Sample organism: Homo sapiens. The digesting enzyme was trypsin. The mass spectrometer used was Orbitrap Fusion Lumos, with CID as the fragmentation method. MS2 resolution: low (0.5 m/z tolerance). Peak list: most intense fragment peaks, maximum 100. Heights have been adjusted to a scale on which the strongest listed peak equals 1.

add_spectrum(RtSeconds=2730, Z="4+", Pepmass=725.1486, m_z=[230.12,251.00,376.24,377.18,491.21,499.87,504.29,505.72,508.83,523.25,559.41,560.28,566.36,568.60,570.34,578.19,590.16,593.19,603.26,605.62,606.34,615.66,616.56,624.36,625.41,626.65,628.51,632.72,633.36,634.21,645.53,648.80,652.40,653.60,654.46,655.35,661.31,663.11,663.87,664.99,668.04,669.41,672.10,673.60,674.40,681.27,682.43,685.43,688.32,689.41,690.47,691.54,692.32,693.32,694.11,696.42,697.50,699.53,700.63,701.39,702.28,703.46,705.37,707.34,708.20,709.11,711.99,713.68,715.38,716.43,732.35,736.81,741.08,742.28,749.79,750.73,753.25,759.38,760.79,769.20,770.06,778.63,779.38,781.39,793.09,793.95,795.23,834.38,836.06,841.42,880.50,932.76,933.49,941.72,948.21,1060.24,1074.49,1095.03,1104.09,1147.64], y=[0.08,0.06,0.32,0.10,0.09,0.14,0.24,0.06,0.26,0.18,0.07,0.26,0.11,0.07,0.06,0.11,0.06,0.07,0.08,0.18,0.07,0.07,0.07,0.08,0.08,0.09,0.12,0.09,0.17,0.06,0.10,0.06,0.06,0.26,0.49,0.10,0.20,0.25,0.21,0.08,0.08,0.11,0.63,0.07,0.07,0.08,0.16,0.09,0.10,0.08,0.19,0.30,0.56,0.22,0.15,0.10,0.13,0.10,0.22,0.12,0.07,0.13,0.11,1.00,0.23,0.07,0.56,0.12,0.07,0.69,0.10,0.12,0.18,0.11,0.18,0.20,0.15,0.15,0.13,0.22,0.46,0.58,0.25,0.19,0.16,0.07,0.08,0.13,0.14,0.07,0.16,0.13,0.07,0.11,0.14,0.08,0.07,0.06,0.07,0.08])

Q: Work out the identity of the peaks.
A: 376.24: y1, 504.29: y2, 692.32: y4, 880.50: y6, 672.10: y11++, 941.72: y18++, 508.83: b8++, 628.51: b11++, 699.53: b13++, 749.79: b14++, 778.63: b15++, 1060.24: b21++, 377.18: y1 M+1, 693.32: y4 M+1

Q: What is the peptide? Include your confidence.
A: VLGQSSSK[TMT6plex]PAAAATGPPPGNTSSTQK[TMT6plex]
Assignment confidence: firm

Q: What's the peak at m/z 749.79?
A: Ion b14++ is the peak at m/z 749.79: the first 14 residues (VLGQSSSKPAAAAT), charge 2+.

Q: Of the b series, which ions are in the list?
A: b8, b11, b13, b14, b15 and b21.

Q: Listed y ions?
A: y1, y2, y4, y6, y11 and y18.